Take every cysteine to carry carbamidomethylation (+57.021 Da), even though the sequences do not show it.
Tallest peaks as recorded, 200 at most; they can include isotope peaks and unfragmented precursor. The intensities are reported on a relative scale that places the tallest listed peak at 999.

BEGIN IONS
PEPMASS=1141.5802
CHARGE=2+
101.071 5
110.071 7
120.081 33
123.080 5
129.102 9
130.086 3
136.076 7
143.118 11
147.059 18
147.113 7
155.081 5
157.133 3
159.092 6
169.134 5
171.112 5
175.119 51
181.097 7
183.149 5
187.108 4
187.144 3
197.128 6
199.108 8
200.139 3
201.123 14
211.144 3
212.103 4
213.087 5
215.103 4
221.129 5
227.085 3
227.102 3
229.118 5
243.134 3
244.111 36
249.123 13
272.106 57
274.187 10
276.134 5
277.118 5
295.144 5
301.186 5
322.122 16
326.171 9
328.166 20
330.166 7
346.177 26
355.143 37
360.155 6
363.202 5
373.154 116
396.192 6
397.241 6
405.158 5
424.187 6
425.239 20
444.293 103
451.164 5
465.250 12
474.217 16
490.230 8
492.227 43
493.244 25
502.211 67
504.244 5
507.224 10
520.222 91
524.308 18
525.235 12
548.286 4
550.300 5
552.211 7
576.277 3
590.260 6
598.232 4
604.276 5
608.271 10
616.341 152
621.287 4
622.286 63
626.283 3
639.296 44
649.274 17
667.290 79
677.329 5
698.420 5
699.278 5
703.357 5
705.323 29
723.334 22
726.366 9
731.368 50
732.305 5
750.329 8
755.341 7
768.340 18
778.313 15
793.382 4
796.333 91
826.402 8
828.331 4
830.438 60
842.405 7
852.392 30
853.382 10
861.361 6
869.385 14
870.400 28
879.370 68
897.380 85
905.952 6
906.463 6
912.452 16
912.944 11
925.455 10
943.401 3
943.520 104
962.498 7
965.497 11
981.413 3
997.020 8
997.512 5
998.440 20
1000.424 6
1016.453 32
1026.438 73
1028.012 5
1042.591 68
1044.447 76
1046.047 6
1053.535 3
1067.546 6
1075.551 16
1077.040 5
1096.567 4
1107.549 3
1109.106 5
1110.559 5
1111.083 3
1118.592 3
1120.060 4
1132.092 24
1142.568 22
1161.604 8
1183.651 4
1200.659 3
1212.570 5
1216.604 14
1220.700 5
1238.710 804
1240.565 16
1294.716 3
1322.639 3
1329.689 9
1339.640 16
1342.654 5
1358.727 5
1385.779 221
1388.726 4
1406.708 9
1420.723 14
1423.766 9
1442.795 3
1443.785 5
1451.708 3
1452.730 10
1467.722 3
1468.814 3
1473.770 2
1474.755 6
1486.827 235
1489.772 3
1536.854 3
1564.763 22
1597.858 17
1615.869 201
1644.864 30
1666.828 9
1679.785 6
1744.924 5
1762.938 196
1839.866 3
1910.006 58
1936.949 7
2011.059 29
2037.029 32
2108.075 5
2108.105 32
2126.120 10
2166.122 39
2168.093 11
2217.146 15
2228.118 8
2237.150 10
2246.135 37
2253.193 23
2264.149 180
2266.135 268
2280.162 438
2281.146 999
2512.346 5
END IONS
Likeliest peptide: (+43.01)-MPTFFETFPVVLVDGDGIVR (75%); or something else (25%)
Neutral mass: 2281.146 Da
Fragment matches: 120.08 (imm. F), 143.12 (int GI-CO), 147.06 (a1), 169.13 (int PV-CO), 171.11 (int GI), 175.12 (y1), 181.10 (int PT-H2O), 187.11 (int VD-CO), 197.13 (int PV), 199.11 (int PT), 215.10 (int VD), 221.13 (int TF-CO), 244.11 (a2), 249.12 (int TF), 272.11 (b2), 274.19 (y2), 277.12 (int FE), 295.14 (int FF), 328.17 (int PTF-H2O), 346.18 (int PTF), 355.14 (b3-H2O), 373.15 (b3), 396.19 (int TFF), 424.19 (int FFE), 444.29 (y4), 492.23 (a4), 493.24 (int PTFF), 502.21 (b4-H2O), 520.22 (b4), 525.24 (int TFFE), 616.34 (y6), 622.29 (int PTFFE), 639.30 (a5), 649.27 (b5-H2O), 667.29 (b5), 723.33 (int PTFFET), 731.37 (y7), 768.34 (a6), 796.33 (b6), 830.44 (y8), 869.39 (a7), 879.37 (b7-H2O), 897.38 (b7), 943.52 (y9), 997.02 (y18-H2O++), 1016.45 (a8), 1026.44 (b8-H2O), 1042.59 (y10), 1044.45 (b8), 1046.05 (y19-NH3++), 1212.57 (a10), 1220.70 (y12-H2O), 1238.71 (y12), 1240.57 (b10), 1339.64 (b11), 1385.78 (y13), 1452.73 (b12), 1468.81 (y14-H2O), 1486.83 (y14), 1597.86 (y15-H2O), 1615.87 (y15), 1666.83 (b14), 1744.92 (y16-H2O), 1762.94 (y16), 1910.01 (y17), 2011.06 (y18), 2108.11 (y19)

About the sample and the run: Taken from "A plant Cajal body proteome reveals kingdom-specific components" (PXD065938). Origin (species): Nicotiana benthamiana. Sample details: material: leaf nuclear fractions and isolated Cajal bodies; extract: fluorescence-activated sorted nuclei and particles, crosslink reversed; method: label-free, Orbitrap Exploris 480, top20 HCD; pooled peak list. Proteins were proteolysed with trypsin. Fragments with a clear isotope pattern were recalculated as singly charged ions.